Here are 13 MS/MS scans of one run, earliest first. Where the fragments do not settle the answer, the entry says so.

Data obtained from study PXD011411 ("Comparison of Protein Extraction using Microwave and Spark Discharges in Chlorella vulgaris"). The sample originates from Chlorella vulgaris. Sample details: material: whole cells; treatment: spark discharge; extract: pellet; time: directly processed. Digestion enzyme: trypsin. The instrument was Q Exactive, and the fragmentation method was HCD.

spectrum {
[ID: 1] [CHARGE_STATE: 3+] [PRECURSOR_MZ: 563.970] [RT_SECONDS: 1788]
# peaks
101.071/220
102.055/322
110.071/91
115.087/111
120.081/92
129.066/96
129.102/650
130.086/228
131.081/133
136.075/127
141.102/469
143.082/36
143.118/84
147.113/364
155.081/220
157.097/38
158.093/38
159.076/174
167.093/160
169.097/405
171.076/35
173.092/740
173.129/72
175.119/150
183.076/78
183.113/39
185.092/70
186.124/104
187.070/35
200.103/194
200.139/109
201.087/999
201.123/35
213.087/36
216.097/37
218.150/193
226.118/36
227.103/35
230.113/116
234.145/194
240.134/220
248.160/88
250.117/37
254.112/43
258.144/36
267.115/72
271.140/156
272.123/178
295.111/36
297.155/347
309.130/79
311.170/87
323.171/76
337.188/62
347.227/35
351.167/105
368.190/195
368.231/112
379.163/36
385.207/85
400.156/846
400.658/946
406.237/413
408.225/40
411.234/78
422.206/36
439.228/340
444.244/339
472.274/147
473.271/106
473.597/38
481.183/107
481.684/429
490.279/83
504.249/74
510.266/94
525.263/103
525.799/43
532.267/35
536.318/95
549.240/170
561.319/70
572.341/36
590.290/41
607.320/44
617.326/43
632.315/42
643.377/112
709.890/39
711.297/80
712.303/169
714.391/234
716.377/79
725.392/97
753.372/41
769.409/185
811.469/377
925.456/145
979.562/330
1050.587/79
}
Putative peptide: AEAPAQAAPAPAAKPEAK selected as M+1 (0.98)
Matched peaks: 101.071: Q immonium, 102.055: E immonium, 129.102: y_1-H2O, 130.086: y_1-NH3, 147.113: y_1, 173.092: a_2, 183.076: b_2-H2O, 200.139: y_2-H2O, 201.087: b_2, 201.123: y_2-NH3, 218.150: y_2, 240.134: internal APA, 254.112: b_3-H2O, 271.140: internal AQA, 272.123: b_3, 297.155: internal PAQ, 311.170: internal AAPA, 337.188: internal APAP, 351.167: b_4-H2O, 368.190: internal APAQ, 368.231: internal PAAK, 406.237: y_8 2+, 408.225: internal PAPAA, 422.206: b_5-H2O, 439.228: internal PAQAA, 444.244: y_4, 490.279: y_10 2+, 525.799: y_11 2+, 536.318: internal PAPAAK, 561.319: y_12 2+, 572.341: y_5, 643.377: y_6, 811.469: y_8, 979.562: y_10, 1050.587: y_11

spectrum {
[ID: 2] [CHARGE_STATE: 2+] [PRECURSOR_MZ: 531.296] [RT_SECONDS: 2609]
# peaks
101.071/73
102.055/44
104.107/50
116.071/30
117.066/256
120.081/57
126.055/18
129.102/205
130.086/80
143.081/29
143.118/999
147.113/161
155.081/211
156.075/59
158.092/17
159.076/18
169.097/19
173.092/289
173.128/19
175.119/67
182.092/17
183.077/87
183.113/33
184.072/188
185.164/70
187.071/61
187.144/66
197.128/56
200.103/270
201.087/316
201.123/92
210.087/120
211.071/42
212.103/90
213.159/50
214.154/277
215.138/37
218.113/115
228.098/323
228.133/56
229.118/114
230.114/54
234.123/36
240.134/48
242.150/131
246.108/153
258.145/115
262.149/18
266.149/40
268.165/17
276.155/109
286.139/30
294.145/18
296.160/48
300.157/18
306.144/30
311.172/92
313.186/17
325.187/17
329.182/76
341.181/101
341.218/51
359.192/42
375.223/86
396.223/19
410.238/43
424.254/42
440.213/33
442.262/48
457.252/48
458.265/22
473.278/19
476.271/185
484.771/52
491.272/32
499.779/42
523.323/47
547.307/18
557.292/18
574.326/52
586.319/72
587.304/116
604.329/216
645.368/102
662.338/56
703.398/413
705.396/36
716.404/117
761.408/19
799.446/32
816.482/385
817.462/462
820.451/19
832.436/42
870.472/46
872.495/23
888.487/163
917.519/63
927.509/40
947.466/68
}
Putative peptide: (+57.02)-STLVQTVEK (0.70)
Matched peaks: 101.071: Q immonium, 102.055: E immonium, 117.066: a_1, 129.102: y_1-H2O, 130.086: y_1-NH3, 147.113: y_1, 218.113: a_2, 228.098: b_2-H2O, 246.108: b_2, 258.145: y_2-H2O, 276.155: y_2, 311.172: internal VQT-H2O, 329.182: internal VQT, 341.181: b_3-H2O, 341.218: internal LVQ, 359.192: b_3, 375.223: y_3, 442.262: internal TLVQ, 458.265: b_4, 476.271: y_4, 586.319: b_5, 587.304: y_5-NH3, 604.329: y_5, 703.398: y_6, 816.482: y_7

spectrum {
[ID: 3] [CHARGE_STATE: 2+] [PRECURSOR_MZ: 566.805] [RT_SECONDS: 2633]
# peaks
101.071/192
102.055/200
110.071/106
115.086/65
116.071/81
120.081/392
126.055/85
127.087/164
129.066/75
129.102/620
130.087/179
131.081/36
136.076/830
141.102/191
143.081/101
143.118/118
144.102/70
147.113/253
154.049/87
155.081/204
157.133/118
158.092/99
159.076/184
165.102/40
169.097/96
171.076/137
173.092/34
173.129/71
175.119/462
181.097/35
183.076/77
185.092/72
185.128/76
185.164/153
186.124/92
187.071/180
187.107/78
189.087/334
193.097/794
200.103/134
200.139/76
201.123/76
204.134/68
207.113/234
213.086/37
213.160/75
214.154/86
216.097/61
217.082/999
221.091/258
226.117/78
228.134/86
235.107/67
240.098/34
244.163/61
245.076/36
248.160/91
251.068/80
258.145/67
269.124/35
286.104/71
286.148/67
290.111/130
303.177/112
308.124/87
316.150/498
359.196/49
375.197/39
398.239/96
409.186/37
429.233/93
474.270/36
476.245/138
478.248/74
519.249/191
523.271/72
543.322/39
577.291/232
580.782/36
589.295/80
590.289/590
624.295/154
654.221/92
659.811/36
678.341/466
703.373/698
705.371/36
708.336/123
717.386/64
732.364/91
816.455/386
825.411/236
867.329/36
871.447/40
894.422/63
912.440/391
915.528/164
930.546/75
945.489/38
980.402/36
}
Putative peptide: SEVILASEGAR selected as M+1 (0.99)
Matched peaks: 102.055: E immonium, 158.092: y_1-NH3, 175.119: y_1, 189.087: a_2, 217.082: b_2, 286.148: y_3-NH3, 303.177: y_3, 316.150: b_3, 429.233: b_4, 519.249: y_5, 590.289: y_6, 703.373: y_7, 816.455: y_8, 915.528: y_9

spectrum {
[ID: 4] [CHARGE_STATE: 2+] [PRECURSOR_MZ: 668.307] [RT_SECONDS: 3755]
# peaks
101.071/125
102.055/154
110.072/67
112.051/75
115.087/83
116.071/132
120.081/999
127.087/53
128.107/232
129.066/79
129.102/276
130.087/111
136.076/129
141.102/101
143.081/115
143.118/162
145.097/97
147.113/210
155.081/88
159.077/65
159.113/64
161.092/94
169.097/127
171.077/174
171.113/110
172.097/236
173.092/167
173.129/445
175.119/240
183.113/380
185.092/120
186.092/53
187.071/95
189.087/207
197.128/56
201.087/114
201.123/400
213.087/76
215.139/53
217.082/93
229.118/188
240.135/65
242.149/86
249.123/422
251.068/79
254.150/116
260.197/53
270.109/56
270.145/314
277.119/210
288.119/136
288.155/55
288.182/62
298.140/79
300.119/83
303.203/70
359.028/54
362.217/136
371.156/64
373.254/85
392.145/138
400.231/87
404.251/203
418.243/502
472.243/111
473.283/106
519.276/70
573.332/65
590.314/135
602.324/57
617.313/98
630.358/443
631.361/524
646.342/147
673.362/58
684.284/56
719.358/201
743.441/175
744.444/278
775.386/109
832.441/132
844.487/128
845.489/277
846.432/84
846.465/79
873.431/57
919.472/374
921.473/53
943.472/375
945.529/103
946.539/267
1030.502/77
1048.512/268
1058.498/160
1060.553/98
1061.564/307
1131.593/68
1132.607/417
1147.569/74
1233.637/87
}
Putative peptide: FEDPAEGEEALK selected as M+1 (0.90)
Matched peaks: 102.055: E immonium, 120.081: F immonium, 129.102: y_1-H2O, 130.087: y_1-NH3, 147.113: y_1, 249.123: a_2, 260.197: y_2, 277.119: b_2, 392.145: b_3, 472.243: y_9 2+, 646.342: y_6, 775.386: y_7, 846.432: y_8, 943.472: y_9, 1058.498: y_10

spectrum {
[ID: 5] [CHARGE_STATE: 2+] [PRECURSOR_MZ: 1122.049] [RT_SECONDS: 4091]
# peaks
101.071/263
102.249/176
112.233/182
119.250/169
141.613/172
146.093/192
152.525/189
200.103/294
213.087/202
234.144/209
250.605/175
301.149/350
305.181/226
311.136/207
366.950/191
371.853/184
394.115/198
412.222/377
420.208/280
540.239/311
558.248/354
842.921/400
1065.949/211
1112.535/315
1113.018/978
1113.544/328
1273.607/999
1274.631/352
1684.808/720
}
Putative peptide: ETAQQPADKPAGLLESADDASK selected as M+1 (0.60)
Matched peaks: 101.071: Q immonium, 200.103: internal AQ, 213.087: b_2-H2O, 234.144: y_2, 301.149: internal TAQ, 305.181: y_3, 420.208: y_4, 540.239: b_5-H2O, 558.248: b_5, 842.921: y_17 2+, 1112.535: parent-H2O 2+, 1113.018: parent-NH3 2+

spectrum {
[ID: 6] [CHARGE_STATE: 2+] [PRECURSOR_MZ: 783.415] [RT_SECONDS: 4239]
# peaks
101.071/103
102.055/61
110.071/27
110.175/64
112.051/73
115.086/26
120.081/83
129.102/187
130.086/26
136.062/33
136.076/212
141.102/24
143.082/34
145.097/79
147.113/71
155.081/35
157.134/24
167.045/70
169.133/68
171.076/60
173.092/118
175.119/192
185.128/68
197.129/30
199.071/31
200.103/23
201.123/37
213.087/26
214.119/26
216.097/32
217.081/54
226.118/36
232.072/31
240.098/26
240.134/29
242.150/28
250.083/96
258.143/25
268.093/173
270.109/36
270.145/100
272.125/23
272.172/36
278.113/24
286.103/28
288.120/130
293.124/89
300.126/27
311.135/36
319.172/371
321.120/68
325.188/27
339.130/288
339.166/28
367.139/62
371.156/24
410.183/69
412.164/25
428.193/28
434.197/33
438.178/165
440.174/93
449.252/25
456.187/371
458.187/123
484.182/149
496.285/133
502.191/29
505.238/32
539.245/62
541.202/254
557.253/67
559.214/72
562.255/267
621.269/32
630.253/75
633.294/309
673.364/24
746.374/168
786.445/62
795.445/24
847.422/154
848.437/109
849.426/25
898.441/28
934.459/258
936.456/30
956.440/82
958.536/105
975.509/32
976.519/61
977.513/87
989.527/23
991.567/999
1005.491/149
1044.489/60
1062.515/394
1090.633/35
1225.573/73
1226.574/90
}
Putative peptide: TADTSVPVVH(+15.99)VTAPR (0.65)
Matched peaks: 110.071: H immonium, 145.097: a_2, 155.081: b_2-H2O, 173.092: b_2, 175.119: y_1, 270.109: b_3-H2O, 270.145: internal TAP, 272.172: y_2, 288.120: b_3, 371.156: b_4-H2O, 449.252: internal PVVH(+15.99), 458.187: b_5-H2O, 496.285: y_9 2+, 557.253: b_6-H2O, 795.445: y_7, 991.567: y_9, 1005.491: b_10-H2O, 1090.633: y_10

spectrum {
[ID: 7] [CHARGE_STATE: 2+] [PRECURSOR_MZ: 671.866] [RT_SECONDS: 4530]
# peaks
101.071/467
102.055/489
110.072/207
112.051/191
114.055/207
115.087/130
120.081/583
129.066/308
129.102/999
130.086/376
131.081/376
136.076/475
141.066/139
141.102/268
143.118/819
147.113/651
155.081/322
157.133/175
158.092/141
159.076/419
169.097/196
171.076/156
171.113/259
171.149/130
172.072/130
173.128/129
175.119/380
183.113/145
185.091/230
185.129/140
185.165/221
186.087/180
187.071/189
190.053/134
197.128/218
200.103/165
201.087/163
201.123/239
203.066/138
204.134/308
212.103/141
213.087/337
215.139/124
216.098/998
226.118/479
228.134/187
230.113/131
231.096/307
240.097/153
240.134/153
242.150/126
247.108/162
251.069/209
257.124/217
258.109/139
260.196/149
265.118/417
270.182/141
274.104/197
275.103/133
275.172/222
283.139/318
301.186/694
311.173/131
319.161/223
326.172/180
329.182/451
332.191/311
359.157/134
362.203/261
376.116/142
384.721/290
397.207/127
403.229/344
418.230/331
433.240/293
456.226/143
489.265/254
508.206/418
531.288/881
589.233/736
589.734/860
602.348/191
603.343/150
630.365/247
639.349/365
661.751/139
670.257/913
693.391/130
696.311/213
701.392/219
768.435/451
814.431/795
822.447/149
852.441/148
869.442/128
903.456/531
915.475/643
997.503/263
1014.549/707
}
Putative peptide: SAGIVTPDIAVGDK (0.99)
Matched peaks: 129.102: y_1-H2O, 130.086: y_1-NH3, 131.081: a_2, 141.066: b_2-H2O, 147.113: y_1, 159.076: b_2, 216.098: b_3, 228.134: internal AVG, 242.150: internal AGI, 270.182: internal GIV, 301.186: a_4, 311.173: b_4-H2O, 319.161: y_3, 326.172: internal PDI, 329.182: b_4, 397.207: internal PDIA, 418.230: y_4, 489.265: y_5, 602.348: y_6, 814.431: y_8, 915.475: y_9, 1014.549: y_10

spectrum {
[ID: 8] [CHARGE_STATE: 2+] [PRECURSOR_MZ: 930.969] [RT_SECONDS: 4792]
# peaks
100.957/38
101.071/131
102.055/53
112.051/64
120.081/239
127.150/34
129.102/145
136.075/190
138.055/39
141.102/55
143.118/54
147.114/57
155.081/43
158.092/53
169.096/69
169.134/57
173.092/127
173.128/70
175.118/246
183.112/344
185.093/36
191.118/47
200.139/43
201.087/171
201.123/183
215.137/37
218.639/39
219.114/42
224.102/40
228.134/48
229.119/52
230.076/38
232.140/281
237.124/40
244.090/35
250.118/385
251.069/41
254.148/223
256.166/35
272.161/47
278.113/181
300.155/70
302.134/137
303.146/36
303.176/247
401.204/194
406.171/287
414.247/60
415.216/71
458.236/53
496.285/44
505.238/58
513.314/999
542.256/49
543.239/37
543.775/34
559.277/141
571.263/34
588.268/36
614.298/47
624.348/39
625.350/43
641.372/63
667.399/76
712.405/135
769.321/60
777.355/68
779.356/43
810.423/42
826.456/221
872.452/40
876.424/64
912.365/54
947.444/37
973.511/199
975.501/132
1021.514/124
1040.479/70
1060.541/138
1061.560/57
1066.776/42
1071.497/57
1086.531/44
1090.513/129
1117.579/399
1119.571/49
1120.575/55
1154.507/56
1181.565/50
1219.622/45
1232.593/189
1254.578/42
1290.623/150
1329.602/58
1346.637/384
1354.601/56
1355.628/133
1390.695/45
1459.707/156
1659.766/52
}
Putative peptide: VTAELNDGSFNAQPLAGR selected as M+1 (0.99)
Matched peaks: 101.071: Q immonium, 102.055: E immonium, 120.081: F immonium, 155.081: internal TA-H2O, 158.092: y_1-NH3, 173.092: internal TA, 173.128: a_2, 175.118: y_1, 183.112: b_2-H2O, 200.139: internal LN-CO, 201.087: internal AE, 201.123: b_2, 228.134: internal LN, 230.076: internal ND, 232.140: y_2, 254.148: b_3-H2O, 272.161: b_3, 302.134: internal TAE, 303.176: y_3, 401.204: b_4, 406.171: internal GSFN, 415.216: internal TAEL, 496.285: b_5-H2O, 513.314: y_5, 624.348: y_6-NH3, 625.350: y_6-NH3 iso1, 641.372: y_6, 712.405: y_7, 826.456: y_8, 973.511: y_9, 1060.541: y_10, 1117.579: y_11, 1232.593: y_12, 1329.602: b_13-H2O, 1346.637: y_13, 1459.707: y_14

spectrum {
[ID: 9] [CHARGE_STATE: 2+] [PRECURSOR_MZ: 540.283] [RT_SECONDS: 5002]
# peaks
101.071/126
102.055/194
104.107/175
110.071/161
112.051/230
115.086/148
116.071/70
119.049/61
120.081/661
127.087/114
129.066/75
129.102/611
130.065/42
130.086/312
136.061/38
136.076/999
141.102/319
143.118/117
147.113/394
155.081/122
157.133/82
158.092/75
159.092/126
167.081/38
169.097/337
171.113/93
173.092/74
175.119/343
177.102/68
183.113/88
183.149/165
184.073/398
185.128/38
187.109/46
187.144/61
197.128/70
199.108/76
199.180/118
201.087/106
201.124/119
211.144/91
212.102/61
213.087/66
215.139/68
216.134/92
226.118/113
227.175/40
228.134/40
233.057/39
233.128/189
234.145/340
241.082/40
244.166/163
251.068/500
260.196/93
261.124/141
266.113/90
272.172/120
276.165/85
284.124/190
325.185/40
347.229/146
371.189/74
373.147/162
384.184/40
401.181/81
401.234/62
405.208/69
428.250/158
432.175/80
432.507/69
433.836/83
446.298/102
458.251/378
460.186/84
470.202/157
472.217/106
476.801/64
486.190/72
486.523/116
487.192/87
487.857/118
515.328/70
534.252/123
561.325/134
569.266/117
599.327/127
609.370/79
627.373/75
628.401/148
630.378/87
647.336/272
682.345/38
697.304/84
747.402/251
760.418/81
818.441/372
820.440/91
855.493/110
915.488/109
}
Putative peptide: YPAWDVISK selected as M+1 (0.99)
Matched peaks: 129.102: y_1-H2O, 130.086: y_1-NH3, 136.076: Y immonium, 147.113: y_1, 159.092: W immonium, 215.139: y_4-NH3 2+, 216.134: y_2-H2O, 233.128: a_2, 234.145: y_2, 261.124: b_2, 347.229: y_3, 401.181: internal WDV, 446.298: y_4, 458.251: y_8 2+, 470.202: internal PAWD, 472.217: internal AWDV, 561.325: y_5, 747.402: y_6, 818.441: y_7, 915.488: y_8

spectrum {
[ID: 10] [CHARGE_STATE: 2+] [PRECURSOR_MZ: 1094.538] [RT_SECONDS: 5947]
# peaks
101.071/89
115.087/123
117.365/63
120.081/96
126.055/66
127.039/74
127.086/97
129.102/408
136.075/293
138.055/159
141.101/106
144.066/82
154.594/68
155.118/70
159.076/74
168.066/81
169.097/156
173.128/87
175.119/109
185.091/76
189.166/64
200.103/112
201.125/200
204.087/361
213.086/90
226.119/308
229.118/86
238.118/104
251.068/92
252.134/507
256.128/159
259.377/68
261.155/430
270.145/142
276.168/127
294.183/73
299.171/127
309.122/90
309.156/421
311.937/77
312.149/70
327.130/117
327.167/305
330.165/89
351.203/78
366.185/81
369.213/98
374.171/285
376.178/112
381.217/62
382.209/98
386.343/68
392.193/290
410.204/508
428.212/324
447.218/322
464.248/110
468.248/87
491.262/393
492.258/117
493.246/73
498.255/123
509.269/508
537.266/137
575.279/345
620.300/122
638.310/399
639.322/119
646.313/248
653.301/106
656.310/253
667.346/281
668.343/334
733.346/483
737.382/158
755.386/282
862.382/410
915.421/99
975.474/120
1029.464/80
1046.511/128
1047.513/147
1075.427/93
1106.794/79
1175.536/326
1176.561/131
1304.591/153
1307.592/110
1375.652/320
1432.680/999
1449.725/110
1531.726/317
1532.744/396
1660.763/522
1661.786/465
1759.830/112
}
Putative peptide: TGPATVEVGSIEALESAQADNK selected as M+1 (0.99)
Matched peaks: 101.071: Q immonium, 129.102: y_1-H2O, 141.101: internal PA-CO, 159.076: b_2, 169.097: internal PA, 173.128: internal TV-CO, 200.103: internal AQ, 201.125: internal TV, 226.119: internal GPA, 229.118: internal VE, 238.118: b_3-H2O, 252.134: internal PAT-H2O, 256.128: b_3, 261.155: y_2, 270.145: internal PAT, 299.171: a_4, 309.156: b_4-H2O, 327.167: b_4, 330.165: internal TVE, 369.213: internal PATV, 376.178: y_3, 410.204: b_5-H2O, 428.212: b_5, 447.218: y_4, 498.255: internal PATVE, 509.269: b_6-H2O, 575.279: y_5, 638.310: b_7-H2O, 646.313: y_6, 733.346: y_7, 737.382: b_8-H2O, 755.386: b_8, 862.382: y_8, 975.474: y_9, 1029.464: y_10-NH3, 1046.511: y_10, 1047.513: y_10 iso1, 1175.536: y_11, 1375.652: y_13, 1432.680: y_14

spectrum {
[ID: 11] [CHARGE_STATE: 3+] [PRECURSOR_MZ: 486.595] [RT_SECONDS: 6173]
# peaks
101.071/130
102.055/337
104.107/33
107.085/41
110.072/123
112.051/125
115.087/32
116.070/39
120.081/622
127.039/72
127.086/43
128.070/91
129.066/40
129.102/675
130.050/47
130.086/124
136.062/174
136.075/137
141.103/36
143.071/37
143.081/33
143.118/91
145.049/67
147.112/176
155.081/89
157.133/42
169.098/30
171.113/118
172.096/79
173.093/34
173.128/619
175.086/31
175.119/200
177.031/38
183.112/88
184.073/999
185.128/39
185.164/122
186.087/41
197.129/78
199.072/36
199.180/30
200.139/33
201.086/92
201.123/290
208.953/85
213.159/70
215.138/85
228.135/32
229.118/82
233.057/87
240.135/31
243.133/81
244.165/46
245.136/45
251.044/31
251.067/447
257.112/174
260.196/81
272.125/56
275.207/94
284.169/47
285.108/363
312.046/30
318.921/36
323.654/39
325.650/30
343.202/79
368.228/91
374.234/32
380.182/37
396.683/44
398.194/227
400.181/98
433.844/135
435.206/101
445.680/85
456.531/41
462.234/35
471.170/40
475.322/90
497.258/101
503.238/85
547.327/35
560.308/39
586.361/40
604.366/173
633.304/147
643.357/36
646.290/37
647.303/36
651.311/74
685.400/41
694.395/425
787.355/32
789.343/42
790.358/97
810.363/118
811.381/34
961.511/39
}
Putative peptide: (+26.02)-EELVEDIESLKK (0.85)
Matched peaks: 102.055: E immonium, 128.070: a_1, 129.102: y_1-H2O, 130.086: y_1-NH3, 147.112: y_1, 257.112: a_2, 275.207: y_2, 285.108: b_2, 380.182: b_3-H2O, 398.194: b_3, 475.322: y_4, 497.258: b_4, 604.366: y_5, 961.511: y_8

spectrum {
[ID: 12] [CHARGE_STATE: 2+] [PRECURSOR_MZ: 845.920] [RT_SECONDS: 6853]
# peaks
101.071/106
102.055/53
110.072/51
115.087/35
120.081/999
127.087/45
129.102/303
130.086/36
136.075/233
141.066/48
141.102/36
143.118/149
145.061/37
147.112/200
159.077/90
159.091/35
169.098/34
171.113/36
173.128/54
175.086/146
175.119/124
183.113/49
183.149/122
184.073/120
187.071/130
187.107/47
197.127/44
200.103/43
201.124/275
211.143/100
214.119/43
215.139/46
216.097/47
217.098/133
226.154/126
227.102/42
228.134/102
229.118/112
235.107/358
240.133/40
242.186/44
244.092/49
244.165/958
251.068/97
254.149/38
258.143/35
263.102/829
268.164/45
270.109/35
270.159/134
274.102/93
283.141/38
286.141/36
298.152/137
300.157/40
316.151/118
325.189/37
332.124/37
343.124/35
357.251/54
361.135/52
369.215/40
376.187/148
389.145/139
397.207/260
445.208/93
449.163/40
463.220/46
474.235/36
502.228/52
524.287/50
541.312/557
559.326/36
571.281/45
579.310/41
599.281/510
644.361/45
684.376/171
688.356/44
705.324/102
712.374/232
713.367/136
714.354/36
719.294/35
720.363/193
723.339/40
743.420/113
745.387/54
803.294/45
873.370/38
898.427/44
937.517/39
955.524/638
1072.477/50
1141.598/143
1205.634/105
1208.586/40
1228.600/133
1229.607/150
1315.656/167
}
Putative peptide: FDLSTGEPVGEW(+15.99)IPK (0.90)
Matched peaks: 102.055: E immonium, 120.081: F immonium, 129.102: y_1-H2O, 130.086: y_1-NH3, 147.112: y_1, 159.091: W immonium, 226.154: y_2-H2O, 235.107: a_2, 244.165: y_2, 254.149: internal PVG, 263.102: b_2, 286.141: internal VGE, 316.151: internal DLS, 357.251: y_3, 376.187: b_3, 389.145: internal GEW(+15.99), 445.208: b_4-H2O, 463.220: b_4, 502.228: internal GEW(+15.99)I, 541.312: y_4-H2O, 559.326: y_4, 688.356: y_5, 745.387: y_6, 1228.600: y_11, 1229.607: y_11 iso1, 1315.656: y_12

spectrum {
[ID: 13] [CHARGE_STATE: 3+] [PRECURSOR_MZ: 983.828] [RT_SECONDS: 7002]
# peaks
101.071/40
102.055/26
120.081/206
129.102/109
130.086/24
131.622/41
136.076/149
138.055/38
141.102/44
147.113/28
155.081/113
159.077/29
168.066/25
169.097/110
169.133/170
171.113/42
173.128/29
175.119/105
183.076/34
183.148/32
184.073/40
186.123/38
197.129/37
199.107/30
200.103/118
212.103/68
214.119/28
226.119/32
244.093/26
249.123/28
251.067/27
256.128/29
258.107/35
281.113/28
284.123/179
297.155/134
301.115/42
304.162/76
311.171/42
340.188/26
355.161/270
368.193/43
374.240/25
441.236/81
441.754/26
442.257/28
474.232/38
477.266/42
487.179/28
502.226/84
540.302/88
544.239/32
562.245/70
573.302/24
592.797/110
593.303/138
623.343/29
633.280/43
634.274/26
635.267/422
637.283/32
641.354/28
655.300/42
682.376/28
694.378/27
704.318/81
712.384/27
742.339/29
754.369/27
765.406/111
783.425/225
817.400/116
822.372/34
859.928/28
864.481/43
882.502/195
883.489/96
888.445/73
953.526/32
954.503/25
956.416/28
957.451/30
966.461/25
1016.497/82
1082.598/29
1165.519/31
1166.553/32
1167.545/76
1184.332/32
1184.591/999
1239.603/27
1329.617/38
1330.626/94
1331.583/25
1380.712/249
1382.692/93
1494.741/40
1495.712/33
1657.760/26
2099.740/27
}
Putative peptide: TPLEVTAAVAQADGENPVPAQALAAEEER selected as M+2 (0.98)
Matched peaks: 101.071: Q immonium, 102.055: E immonium, 141.102: internal PA-CO, 169.097: internal PA, 169.133: internal PV-CO, 171.113: a_2, 175.119: y_1, 197.129: internal PV, 199.107: b_2, 200.103: internal AQ, 212.103: internal NP, 244.093: internal EN, 297.155: internal PAQ, 301.115: internal GEN, 304.162: y_2, 311.171: internal NPV, 340.188: internal PLE, 368.193: internal PAQA, 441.236: b_4, 540.302: b_5, 544.239: y_4-H2O, 562.245: y_4, 592.797: y_11 2+, 593.303: y_11 2+ iso1, 623.343: b_6-H2O, 633.280: y_5, 641.354: b_6, 694.378: b_7-H2O, 704.318: y_6, 712.384: b_7, 765.406: b_8-H2O, 783.425: b_8, 817.400: y_7, 864.481: b_9-H2O, 882.502: b_9, 888.445: y_8, 953.526: b_10, 1016.497: y_9, 1167.545: y_11-NH3, 1184.591: y_11, 1380.712: y_13, 1494.741: y_14